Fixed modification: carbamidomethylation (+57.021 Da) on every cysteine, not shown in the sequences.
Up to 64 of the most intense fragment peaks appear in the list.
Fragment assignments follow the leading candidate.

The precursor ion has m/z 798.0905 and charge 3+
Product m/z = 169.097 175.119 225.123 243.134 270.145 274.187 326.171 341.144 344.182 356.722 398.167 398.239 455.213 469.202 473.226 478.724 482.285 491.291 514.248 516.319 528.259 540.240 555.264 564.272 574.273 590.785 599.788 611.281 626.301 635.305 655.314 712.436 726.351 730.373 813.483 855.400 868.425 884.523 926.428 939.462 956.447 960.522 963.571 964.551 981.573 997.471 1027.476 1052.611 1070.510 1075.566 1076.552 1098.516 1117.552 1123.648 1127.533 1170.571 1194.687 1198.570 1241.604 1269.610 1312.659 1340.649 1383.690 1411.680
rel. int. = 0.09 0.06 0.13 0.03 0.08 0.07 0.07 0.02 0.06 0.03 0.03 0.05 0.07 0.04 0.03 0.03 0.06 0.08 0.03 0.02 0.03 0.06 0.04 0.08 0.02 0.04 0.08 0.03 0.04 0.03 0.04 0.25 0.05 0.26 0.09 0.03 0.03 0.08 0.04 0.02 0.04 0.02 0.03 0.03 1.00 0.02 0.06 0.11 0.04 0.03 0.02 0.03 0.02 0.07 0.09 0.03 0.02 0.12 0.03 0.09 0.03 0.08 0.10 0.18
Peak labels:
internal AP 169.097
y1 175.119
b2-H2O 225.123
b2 243.134
internal PAT 270.145
y2 274.187
b3-H2O 326.171
internal PGGE 341.144
b3 344.182
y6²⁺ 356.722
internal PGGEG 398.167
y7-H2O²⁺ 398.239
b4-H2O 455.213
internal PGGEGA 469.202
b4 473.226
y9-H2O²⁺ 482.285
y9²⁺ 491.291
y4 516.319
b11-H2O²⁺ 555.264
b11²⁺ 564.272
b5 574.273
b12-H2O²⁺ 590.785
b12²⁺ 599.788
b13-H2O²⁺ 626.301
b13²⁺ 635.305
y6 712.436
b6 730.373
y7 813.483
y8 884.523
y20²⁺ 960.522
y9-H2O 963.571
y9-NH3 964.551
y9 981.573
y10 1052.611
b10 1070.510
y22²⁺ 1075.566
y11 1123.648
b11 1127.533
a12 1170.571
y12 1194.687
b12 1198.570
b13 1269.610
a14 1312.659
b14 1340.649
a15 1383.690
b15 1411.680
Top hit: [+42.0106]-TVTETRPGGEGAAAAPATPVLEVR
Confidence: 0.99
Next best: n/a
Modifications: acetylation on the N-terminus
Chemical formula: C102H170N30O36
Calculated monoisotopic mass: 2391.2394 Da
Mass error: +4.3 ppm
Intensity explained: 87%
Cleavages seen: 17 of 23
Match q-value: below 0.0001
Protein's organism: Frankia alni
Precursor neutral mass: 2391.250 Da
Residues the ladder does not order: T1-V2, P7-E10, P19-V20, L21-E22

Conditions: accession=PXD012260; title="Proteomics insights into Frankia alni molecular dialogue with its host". The sample analysed here came from Frankia alni ACN14a. The sample: strain: ACN14a. Digestion protease: trypsin. Instrument: Q Exactive.